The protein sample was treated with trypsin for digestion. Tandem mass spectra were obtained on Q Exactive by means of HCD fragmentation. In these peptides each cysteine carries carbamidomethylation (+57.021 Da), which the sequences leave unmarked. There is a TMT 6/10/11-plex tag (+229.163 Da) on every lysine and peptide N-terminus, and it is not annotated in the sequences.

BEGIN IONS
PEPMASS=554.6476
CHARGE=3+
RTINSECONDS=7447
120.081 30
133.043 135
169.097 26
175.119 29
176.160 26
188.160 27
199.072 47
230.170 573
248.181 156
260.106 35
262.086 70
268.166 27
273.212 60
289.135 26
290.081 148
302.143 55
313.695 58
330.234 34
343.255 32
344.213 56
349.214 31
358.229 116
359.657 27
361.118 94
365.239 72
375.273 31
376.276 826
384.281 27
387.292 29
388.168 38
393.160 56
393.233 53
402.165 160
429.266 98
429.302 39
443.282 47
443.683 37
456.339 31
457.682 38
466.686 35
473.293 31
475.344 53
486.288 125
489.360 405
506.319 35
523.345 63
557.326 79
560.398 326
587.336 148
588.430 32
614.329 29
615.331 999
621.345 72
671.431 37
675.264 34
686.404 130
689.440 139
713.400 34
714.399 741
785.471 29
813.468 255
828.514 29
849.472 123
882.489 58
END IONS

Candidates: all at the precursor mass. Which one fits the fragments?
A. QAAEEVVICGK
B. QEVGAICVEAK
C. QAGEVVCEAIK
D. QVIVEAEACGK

C.

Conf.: 0.99
Marked peaks: Imm-C(cam) (133.043), tag ion (230.170), int(VC) (260.106), int(CE-CO) (262.086), int(CE) (290.081), a1 (330.234), b1 (358.229), int(CEA) (361.118), y1 (376.276), b2 (429.266), b3 (486.288), y2 (489.360), y3 (560.398), a4 (587.336), b4 (615.331), y4-H2O (671.431), a5 (686.404), y4 (689.440), b5 (714.399), a6 (785.471), b6 (813.468), y5 (849.472)